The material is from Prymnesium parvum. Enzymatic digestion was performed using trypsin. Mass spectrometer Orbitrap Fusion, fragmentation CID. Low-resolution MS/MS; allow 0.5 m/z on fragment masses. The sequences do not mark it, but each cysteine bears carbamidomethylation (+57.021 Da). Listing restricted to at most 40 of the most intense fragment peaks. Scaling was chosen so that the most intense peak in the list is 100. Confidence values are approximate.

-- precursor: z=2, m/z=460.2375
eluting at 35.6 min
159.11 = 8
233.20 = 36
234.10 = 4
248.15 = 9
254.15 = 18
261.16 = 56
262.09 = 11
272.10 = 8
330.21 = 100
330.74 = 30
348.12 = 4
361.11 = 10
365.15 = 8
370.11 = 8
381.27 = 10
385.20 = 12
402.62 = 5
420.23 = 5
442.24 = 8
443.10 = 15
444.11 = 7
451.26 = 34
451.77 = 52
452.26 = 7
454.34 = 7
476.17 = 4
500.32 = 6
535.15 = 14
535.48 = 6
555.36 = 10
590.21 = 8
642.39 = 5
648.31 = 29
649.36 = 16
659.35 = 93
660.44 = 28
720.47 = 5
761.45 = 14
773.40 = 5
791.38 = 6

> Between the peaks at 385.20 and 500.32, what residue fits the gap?
The observed gap, 115.12, agrees with the residue mass of aspartate (D), 115.03.

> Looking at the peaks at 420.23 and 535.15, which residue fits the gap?
The gap is 114.92, which matches aspartate (D), residue mass 115.03.

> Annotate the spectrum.
159.11 b_2, 248.15 y_2, 254.15 b_3-H2O, 272.10 b_3, 381.27 y_7^2, 385.20 b_4, 420.23 y_4, 451.26 prec-H2O^2, 500.32 b_5, 535.15 y_5, 648.31 y_6, 649.36 y_6 isotope, 761.45 y_7, 773.40 b_8

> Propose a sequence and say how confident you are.
#1 ASILDGDTK | secure, 99%

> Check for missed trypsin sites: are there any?
None.